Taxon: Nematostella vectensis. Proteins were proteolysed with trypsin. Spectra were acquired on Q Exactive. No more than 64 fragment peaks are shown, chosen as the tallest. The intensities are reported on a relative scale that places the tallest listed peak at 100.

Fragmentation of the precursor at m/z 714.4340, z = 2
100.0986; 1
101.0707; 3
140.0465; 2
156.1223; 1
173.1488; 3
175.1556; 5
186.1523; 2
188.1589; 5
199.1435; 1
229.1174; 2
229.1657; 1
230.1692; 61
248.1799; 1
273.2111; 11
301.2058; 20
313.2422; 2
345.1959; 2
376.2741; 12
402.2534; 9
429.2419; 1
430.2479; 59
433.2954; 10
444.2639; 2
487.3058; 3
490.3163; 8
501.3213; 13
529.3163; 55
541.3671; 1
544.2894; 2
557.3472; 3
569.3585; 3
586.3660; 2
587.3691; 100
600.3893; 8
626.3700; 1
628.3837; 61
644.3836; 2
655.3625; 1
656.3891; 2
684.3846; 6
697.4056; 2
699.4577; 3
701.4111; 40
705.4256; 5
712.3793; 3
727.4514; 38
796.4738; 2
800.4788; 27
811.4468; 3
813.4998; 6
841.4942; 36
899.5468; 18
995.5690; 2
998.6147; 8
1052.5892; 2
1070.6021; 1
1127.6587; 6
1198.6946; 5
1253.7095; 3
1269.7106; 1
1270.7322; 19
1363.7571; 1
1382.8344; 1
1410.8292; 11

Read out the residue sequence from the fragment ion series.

The precursor sits at m/z 714.4340 with charge 2+, so the neutral mass is 1426.853 Da.

The y series goes from the C-terminus, and its starting value is water plus a proton (19.018):
y1 376.2741: +357.2563 = K(+229.16)
y2 433.2954: +57.0213 = G
y3 490.3163: +57.0209 = G
y4 587.3691: +97.0528 = P
y5 701.4111: +114.0420 = N
y6 800.4788: +99.0677 = V
y7 899.5468: +99.0680 = V
y8 998.6147: +99.0679 = V
y9 1127.6587: +129.0440 = E
Mass difference, last y ion to MH+: 300.20 = A with the terminal +229.16

For the b series, read from the N-terminus and start from a proton (1.007):
b1 301.2058: +300.1985 = A with the terminal +229.16
b2 430.2479: +129.0421 = E
b3 529.3163: +99.0684 = V
b4 628.3837: +99.0674 = V
b5 727.4514: +99.0677 = V
b6 841.4942: +114.0428 = N
b8 995.5690: +154.0748 = tentatively G + P, order unknown
b9 1052.5892: +57.0202 = G
Step from the last b ion to MH+ less water: 357.26 = K(+229.16)

Record: peptide (+229.16)-AEVVVNPGGK(+229.16), matched; mass 1426.855 Da, calculated.

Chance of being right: 0.99
Ion assignments:
587.3691,y4
230.1692,cleaved tag
628.3837,b4
430.2479,b2
529.3163,b3
701.4111,y5
727.4514,b5
841.4942,b6
800.4788,y6
301.2058,b1
899.5468,y7
501.3213,a3
376.2741,y1
273.2111,a1
433.2954,y2
402.2534,a2
998.6147,y8
490.3163,y3
600.3893,a4
684.3846,y5-NH3
1127.6587,y9
813.4998,a6
705.4256,precursor-H2O 2+
699.4577,a5
569.3585,y4-H2O
995.5690,b8
229.1174,EV internal
1052.5892,b9
199.1435,VV internal